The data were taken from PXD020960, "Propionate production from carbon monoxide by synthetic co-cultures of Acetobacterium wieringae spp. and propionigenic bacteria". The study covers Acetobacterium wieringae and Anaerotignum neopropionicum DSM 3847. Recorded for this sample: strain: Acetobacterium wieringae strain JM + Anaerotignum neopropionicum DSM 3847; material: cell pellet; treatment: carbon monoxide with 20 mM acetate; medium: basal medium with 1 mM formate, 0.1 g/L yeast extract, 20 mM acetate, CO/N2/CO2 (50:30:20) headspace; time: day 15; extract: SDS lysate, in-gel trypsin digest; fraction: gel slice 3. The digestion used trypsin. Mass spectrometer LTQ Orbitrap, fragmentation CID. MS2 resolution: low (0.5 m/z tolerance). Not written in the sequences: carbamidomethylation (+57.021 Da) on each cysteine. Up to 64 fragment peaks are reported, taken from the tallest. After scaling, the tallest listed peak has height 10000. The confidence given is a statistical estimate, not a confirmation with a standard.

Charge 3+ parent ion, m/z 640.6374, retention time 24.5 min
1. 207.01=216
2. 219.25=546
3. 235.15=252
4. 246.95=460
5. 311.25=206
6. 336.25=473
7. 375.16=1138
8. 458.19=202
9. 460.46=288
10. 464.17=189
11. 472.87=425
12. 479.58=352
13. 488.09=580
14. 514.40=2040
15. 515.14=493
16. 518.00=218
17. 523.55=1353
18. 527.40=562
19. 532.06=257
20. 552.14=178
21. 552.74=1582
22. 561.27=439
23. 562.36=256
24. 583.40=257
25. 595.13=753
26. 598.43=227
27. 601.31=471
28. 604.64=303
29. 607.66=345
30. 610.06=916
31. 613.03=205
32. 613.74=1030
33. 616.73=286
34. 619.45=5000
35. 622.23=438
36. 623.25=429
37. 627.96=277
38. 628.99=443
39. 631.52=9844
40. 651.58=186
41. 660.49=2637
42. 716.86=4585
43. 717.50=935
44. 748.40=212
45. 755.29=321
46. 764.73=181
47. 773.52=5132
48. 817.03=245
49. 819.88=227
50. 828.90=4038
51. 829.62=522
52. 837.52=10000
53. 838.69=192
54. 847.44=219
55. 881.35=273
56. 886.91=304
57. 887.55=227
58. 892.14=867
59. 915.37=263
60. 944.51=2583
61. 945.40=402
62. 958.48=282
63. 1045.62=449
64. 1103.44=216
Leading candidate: M(ox)VQIITDSTCDISHQR
Assignment confidence: very high
Lower-ranked matches: none close
Modifications: oxidation on M1 | Molecular formula: C77H130N24O29S2 | Theoretical neutral mass: 1918.8877 Da | Species: Anaerotignum neopropionicum | Observed mass: 1918.890 Da | Residues whose order the peaks leave open: S8-T9, D11-I12, S13-R16
Identified fragments:
m/z 246.95: b2
m/z 375.16: b3
m/z 488.09: b4
m/z 527.40: y4
m/z 552.74: y9^2 or y14-H2O^3
m/z 601.31: b5
m/z 610.06: y10^2
m/z 660.49: y11^2
m/z 716.86: y12^2
m/z 755.29: y6
m/z 773.52: y13^2
m/z 837.52: y14^2
m/z 886.91: y15^2
m/z 915.37: y7
m/z 1103.44: y9